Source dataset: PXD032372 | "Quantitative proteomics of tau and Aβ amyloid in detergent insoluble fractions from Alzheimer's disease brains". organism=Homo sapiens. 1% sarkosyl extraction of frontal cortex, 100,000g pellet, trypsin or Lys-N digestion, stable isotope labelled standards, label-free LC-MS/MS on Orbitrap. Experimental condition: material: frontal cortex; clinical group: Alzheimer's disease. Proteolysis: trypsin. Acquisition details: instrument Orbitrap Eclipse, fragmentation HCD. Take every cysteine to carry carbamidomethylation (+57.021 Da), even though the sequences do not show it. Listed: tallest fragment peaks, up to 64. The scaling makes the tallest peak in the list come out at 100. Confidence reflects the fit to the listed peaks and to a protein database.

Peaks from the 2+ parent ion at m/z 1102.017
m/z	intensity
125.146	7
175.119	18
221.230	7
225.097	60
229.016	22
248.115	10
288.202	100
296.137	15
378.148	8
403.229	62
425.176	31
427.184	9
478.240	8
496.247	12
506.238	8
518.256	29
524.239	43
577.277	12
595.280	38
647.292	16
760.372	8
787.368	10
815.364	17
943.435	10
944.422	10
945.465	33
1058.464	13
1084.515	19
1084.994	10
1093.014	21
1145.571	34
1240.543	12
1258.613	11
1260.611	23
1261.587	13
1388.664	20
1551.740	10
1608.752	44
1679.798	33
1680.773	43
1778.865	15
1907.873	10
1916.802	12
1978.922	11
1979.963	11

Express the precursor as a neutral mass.
The value is 2202.019 Da, the product of (m/z − 1.00728) and 2.

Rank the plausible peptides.
1. HSAEVAGYQDSIGQLEN(+0.98)DLR (confidence 0.99)

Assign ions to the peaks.
175.12 is y1, 288.20 is y2, 403.23 is y3, 518.26 is y4, 647.29 is y5, 760.37 is y6, 945.47 is y8, 1145.57 is y10, 1260.61 is y11, 1388.66 is y12, 1551.74 is y13, 1608.75 is y14, 1679.80 is y15, 1778.87 is y16, 1907.87 is y17, 1978.92 is y18, 225.10 is b2, 296.14 is b3, 425.18 is b4, 524.24 is b5, 595.28 is b6, 815.36 is b8, 943.44 is b9, 1058.46 is b10, 506.24 is b5-H2O, 577.28 is b6-H2O, 1240.54 is b12-H2O, 496.25 is a5, 787.37 is a8, 1093.01 is p-H2O++

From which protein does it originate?
Alpha-internexin (INA, Q16352), residues 347 to 366.

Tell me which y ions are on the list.
y1, y2, y3, y4, y5, y6, y8, y10, y11, y12, y13, y14, y15, y16, y17 and y18.

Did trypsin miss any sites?
None present.